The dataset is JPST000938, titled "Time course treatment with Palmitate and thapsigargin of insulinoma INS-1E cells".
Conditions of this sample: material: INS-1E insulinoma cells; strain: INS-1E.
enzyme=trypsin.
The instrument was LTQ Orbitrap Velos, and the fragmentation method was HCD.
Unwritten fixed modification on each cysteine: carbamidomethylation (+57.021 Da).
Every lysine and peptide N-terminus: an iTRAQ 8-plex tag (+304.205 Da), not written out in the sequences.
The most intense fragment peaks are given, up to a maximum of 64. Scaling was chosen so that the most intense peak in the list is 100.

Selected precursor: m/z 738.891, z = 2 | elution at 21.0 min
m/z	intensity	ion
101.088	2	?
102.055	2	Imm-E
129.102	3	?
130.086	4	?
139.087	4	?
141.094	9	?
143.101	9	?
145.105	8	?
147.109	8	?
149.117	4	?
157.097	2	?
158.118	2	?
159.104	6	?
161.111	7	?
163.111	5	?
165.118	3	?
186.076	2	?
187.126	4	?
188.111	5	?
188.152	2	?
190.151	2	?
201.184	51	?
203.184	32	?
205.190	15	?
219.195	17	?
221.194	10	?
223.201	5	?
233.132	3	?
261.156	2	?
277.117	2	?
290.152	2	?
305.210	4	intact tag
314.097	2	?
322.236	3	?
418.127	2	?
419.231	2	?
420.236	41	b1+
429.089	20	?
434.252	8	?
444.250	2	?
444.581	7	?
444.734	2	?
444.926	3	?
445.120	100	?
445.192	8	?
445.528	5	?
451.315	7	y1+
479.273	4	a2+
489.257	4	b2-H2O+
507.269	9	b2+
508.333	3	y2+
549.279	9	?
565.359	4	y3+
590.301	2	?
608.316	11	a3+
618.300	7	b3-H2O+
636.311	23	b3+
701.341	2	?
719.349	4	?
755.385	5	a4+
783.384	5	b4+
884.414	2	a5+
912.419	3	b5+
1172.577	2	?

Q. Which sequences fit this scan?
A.
- DSEFEGGK (99%)

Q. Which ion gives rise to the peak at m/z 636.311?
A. Identity of m/z 636.311: b3+ - the first 3 residues (DSE), charge 1+.

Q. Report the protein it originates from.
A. Nuclear pore complex protein Nup88 (Nup88, O08658, Rattus norvegicus), residues 145 to 152.